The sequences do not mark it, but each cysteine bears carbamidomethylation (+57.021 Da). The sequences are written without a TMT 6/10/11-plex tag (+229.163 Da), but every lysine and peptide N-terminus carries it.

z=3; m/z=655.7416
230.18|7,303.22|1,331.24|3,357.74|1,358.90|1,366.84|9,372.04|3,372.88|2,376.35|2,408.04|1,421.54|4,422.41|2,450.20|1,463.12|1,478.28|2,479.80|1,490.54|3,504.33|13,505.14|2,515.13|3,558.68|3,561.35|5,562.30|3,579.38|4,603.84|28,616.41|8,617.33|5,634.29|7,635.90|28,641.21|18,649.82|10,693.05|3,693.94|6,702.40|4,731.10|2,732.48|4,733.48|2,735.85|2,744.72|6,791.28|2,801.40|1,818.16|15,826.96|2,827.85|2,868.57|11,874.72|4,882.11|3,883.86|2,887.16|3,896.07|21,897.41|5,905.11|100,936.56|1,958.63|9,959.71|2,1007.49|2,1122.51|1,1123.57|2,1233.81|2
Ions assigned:
732.48: y4
366.84: y4 2+
958.63: y6 +PE
693.94: y8 2+ +AK
744.72: y9 2+ +T
818.16: y10 2+ +F
331.24: b1 +T
478.28: b2 +F
579.38: b3 +T
1007.49: b5 +AK
504.33: b5 2+
1233.81: b7 +PE
896.07: b10 2+ +TVK
561.35: b3-H2O
887.16: b10-H2O 2+
733.48: y4 13C
959.71: y6 13C
Match: TFTAKPETVKR
Reliability: firm, 99%
Molecular formula: C81[13C]12H156N19[15N]3O23 | Theoretical neutral mass: 1964.2027 Da | Error: +0.1 ppm | Intensity explained: 27% | Bond coverage: 6 of 10 | Protein's organism: Escherichia coli

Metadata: Organism: Escherichia coli. Experimental condition: strain: K-12 ΔrseA ΔrseP (KK377); material: cells; extract: membrane fraction; medium: L broth with 0.4% glucose, 1 mM IPTG, 1 mM cAMP; time: mid-log phase; method: TMT 6-plex, SPS-MS3, Orbitrap Fusion Lumos, CID ion trap MS2; tmt channels: RseP wild type and RseP(E23Q) mutant, 3 replicates each. Digestion enzyme: trypsin. Fragment m/z values are accurate only to about 0.5.